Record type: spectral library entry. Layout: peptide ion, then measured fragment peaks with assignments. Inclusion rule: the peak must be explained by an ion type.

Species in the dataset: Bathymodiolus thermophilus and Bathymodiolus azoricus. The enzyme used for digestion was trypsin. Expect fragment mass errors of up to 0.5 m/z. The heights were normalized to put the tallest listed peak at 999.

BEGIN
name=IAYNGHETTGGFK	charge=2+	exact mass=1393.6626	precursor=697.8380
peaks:
408.31: I = 59 = y4
409.32: I = 17 = y4+i
438.86: I = 56 = y8²⁺
509.24: I = 63 = y5
519.22: I = 16 = b5
524.34: I = 170 = y10²⁺
605.98: I = 999 = y11²⁺
610.38: I = 143 = y6
611.35: I = 61 = y6+i
628.34: I = 43 = a6
641.45: I = 488 = y12²⁺
656.29: I = 86 = b6
657.42: I = 40 = b6+i
689.14: I = 623 = precursor-H2O²⁺
721.35: I = 25 = y7-H2O
739.37: I = 133 = y7
740.33: I = 38 = y7+i
785.41: I = 61 = b7
786.47: I = 30 = b7+i
876.43: I = 139 = y8
877.42: I = 64 = y8+i
886.53: I = 30 = b8
933.44: I = 260 = y9
934.39: I = 102 = y9+i
987.53: I = 35 = b9
1047.45: I = 186 = y10
1048.39: I = 91 = y10+i
1193.56: I = 36 = y11-NH3
1194.59: I = 19 = y11-NH3+i
1210.54: I = 102 = y11
1211.54: I = 67 = y11+i
1248.55: I = 71 = b12
1249.55: I = 41 = b12+i
END
How sure: 99%

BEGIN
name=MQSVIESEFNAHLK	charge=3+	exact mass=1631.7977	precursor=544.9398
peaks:
199.15: I = 108 = y3²⁺
260.15: I = 103 = y2 or b2
473.47: I = 52 = y8²⁺
526.30: I = 64 = b9²⁺
582.42: I = 65 = y5
594.36: I = 110 = y10²⁺
643.80: I = 77 = y11²⁺
687.61: I = 999 = y12²⁺ or b12²⁺
729.51: I = 66 = y6
751.65: I = 233 = y13²⁺
END
How sure: 99%

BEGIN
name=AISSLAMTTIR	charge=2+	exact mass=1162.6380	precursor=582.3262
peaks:
185.20: I = 54 = b2
272.28: I = 47 = b3
288.36: I = 115 = y2
341.31: I = 92 = b4-H2O
359.31: I = 105 = b4
389.44: I = 247 = y3
444.34: I = 101 = a5
454.33: I = 253 = b5-H2O
455.39: I = 53 = b5-H2O+i
472.31: I = 314 = b5
490.36: I = 415 = y4
491.41: I = 67 = y4+i
525.37: I = 128 = b6-H2O
543.37: I = 336 = b6
544.39: I = 92 = b6+i
573.22: I = 670 = precursor-H2O²⁺
603.44: I = 50 = y5-H2O
621.42: I = 392 = y5
622.43: I = 109 = y5+i
656.37: I = 73 = b7-H2O
674.51: I = 180 = b7
692.44: I = 999 = y6
693.48: I = 281 = y6+i
775.48: I = 104 = b8
776.50: I = 50 = b8+i
805.63: I = 85 = y7
858.52: I = 70 = b9-H2O
876.62: I = 77 = b9
892.64: I = 96 = y8
971.62: I = 70 = b10-H2O
979.55: I = 411 = y9
980.48: I = 100 = y9+i
END
How sure: 99%